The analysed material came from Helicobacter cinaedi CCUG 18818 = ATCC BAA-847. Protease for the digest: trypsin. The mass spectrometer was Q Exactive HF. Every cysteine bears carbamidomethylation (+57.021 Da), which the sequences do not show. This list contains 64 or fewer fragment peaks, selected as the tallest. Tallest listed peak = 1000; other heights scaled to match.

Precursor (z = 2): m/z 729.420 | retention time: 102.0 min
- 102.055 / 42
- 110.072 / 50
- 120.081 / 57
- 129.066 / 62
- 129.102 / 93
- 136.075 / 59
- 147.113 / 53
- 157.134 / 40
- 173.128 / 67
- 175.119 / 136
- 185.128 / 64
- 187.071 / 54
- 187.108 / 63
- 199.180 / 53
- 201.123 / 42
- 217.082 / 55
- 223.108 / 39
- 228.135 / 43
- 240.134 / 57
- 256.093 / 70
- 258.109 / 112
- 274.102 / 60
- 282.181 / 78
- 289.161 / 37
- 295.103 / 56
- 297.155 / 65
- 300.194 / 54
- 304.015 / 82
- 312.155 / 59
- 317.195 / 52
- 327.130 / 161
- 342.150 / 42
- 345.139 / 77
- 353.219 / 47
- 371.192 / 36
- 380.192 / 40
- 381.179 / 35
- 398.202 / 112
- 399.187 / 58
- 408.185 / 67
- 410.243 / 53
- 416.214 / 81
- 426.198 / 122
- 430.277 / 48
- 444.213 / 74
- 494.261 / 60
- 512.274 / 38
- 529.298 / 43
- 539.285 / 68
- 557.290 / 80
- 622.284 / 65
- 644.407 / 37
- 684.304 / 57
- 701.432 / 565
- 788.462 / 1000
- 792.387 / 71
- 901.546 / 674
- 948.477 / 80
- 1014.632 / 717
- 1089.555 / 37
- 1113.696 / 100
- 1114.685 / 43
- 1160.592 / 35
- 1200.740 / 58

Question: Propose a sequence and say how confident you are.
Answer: AGESVLISGTILAAR
Match confidence: almost certain
Other contenders: -

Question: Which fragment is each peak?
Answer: 788.462 y8, 1014.632 y10, 901.546 y9, 701.432 y7, 327.130 b4-H2O, 175.119 y1, 426.198 b5-H2O, 258.109 b3, 1113.696 y11, 416.214 a5, 557.290 b6, 282.181 internal SVL-H2O, 345.139 b4, 444.213 b5, 256.093 internal GES-H2O, 539.285 b6-H2O, 173.128 internal IS-CO, 185.128 internal LA, 187.108 internal SV, 129.066 b2, 274.102 internal GES, 1200.740 y12, 217.082 internal ES, 300.194 internal SVL, 187.071 internal GE, 317.195 y3, 430.277 y4, 529.298 a6, 102.055 immonium E, 201.123 internal IS, 157.134 internal LA-CO, 644.407 y6

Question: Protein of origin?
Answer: Fumarate hydratase (HCBAA847_0870, A0AAI8MM29), residues 21 to 35.